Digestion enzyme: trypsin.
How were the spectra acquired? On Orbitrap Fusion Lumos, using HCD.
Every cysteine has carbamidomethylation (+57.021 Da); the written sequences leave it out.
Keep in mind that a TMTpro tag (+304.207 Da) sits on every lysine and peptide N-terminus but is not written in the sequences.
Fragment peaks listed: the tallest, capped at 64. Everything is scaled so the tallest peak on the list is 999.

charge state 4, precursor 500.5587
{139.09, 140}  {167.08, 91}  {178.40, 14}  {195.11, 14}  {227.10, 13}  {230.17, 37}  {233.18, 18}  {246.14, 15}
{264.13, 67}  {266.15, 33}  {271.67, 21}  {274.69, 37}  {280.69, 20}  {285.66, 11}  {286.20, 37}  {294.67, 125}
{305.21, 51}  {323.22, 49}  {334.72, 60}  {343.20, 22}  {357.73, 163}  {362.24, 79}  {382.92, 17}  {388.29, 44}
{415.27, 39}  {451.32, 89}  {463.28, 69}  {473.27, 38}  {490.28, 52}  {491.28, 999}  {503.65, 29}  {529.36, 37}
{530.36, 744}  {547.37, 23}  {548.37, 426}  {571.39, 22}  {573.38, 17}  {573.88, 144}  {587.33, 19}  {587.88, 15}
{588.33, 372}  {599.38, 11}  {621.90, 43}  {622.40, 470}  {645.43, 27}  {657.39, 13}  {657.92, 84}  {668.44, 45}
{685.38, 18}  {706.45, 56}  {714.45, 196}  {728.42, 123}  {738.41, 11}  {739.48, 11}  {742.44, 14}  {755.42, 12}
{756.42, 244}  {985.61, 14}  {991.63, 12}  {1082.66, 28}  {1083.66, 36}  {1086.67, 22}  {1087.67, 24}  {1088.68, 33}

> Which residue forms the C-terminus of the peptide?
That is lysine (K).

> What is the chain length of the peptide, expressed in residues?
It has 11 residues.

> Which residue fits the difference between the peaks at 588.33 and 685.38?
A difference of 97.05 is observed; it matches proline (P), residue mass 97.05.

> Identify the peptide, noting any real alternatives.
GEPPAPKS[-18.0106]PPK - 90%

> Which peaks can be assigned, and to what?
internal S[-18.0106]P-CO: 139.09
internal S[-18.0106]P: 167.08
internal PP: 195.11
internal EP: 227.10
internal S[-18.0106]PP: 264.13
internal PPA: 266.15
y2(2+): 274.69
whole tag: 305.21
y3(2+): 323.22
y4(2+): 357.73
b1: 362.24
y5(3+): 382.92
y6(3+): 415.27
y1: 451.32
a2: 463.28
b2-H2O: 473.27
b2: 491.28
y9(3+): 503.65
y2-H2O: 530.36
y2: 548.37
y5(2+): 573.88
b3: 588.33
internal PKS[-18.0106]: 599.38
y6(2+): 622.40
y3: 645.43
a4: 657.39
y7(2+): 657.92
b4: 685.38
y8(2+): 706.45
y4: 714.45
a5: 728.42
b5-H2O: 738.41
b5: 756.42

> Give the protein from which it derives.
Formin-like protein 1 (FMNL1, O95466), residues 1024 to 1034.